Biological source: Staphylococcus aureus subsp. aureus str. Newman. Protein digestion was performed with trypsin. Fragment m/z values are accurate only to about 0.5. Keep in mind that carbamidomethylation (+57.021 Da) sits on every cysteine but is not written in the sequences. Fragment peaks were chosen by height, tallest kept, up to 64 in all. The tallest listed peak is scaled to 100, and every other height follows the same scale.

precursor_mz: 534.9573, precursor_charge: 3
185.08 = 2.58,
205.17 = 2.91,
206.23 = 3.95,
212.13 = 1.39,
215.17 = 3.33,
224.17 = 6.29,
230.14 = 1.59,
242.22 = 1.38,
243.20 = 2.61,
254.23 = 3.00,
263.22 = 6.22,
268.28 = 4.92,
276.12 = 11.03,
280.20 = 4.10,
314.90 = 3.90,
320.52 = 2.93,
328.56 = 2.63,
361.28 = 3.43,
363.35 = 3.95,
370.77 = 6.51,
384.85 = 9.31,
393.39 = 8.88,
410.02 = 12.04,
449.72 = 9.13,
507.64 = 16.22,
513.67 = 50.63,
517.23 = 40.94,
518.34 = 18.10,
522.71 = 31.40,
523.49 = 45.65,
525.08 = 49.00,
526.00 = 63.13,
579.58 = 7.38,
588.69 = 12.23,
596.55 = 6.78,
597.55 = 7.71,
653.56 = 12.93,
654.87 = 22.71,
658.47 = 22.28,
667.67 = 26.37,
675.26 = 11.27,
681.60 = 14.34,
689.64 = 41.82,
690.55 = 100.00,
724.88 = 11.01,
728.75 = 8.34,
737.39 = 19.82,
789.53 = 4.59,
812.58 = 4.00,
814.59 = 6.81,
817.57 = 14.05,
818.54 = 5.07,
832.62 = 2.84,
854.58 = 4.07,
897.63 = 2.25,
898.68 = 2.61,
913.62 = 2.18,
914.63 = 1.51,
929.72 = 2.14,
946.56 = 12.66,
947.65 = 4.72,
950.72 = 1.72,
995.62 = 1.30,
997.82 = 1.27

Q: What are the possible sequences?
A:
#1 SK(+8.01)ADQDK(+8.01)M(+15.99)TQALVK(+8.01) [confident]

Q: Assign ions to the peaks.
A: 224.17 [b2] | 393.39 [b4-NH3] | 588.69 [y10-H2O++] | 597.55 [y10++] | 653.56 [b6] | 654.87 [y11++] | 667.67 [y6] | 681.60 [y12-H2O++] | 690.55 [y12++] | 724.88 [b13++] | 789.53 [b7] | 814.59 [y7] | 950.72 [y8]

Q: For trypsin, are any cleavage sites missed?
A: Zero.

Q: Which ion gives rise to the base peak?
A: The ion y12++ gives the peak at m/z 690.55; it corresponds to the last 12 residues (ADQDKMTQALVK), charge 2+.